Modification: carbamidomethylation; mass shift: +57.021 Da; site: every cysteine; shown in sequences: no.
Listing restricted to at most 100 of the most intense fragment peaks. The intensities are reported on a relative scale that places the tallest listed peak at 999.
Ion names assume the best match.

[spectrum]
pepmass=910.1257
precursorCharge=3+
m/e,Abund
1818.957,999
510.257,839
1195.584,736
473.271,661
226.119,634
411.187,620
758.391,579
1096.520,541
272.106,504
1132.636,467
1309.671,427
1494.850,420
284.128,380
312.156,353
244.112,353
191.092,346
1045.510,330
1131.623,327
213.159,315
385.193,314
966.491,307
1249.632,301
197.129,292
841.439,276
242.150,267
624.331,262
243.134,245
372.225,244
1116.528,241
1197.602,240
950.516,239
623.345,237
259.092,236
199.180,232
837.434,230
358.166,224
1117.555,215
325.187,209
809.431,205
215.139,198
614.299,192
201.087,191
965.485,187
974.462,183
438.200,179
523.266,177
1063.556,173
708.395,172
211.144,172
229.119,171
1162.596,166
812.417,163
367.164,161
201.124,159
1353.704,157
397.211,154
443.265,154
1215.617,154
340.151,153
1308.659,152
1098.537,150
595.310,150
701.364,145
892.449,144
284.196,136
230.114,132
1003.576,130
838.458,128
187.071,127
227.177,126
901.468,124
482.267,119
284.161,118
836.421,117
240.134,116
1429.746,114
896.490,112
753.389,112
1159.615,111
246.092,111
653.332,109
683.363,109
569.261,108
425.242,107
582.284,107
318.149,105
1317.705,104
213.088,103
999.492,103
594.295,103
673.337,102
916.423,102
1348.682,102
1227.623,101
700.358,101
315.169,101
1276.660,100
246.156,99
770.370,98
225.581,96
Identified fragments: 197.129: y3^2+, 215.139: b2, 325.187: b3-18, 569.261: b5-18, 595.310: y5, 700.358: b6, 708.395: y6, 837.434: y7, 950.516: y8, 1159.615: b10
Possible identities:
1. LTQDELLAQFEEM[Oxidation]TLIELSDFVK [90%]
Chemical formula: C122H194N26O42S
Precursor mass error: -0.4 ppm
Share of listed intensity explained: 8%
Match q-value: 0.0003
From protein: Large ribosomal subunit protein bL12 (rplL, A0ABY3Z4W8)
Protein positions: 4-26
Taxon: Streptomyces rimosus
Measured neutral mass: 2727.355 Da
Residues the ladder does not order: L1-T2, Q3-L6, L7-F10, E11-L15, S19-D20, F21-K23

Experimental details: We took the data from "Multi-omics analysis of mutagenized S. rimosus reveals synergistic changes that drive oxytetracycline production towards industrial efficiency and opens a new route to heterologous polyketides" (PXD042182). Taxonomy: Streptomyces rimosus subsp. rimosus. Recorded for this sample: material: cells. The enzyme used for digestion was trypsin. Spectra from Q Exactive HF. These are deconvoluted peaks, so an ion of higher charge, the precursor included, can appear at its 1+ m/z.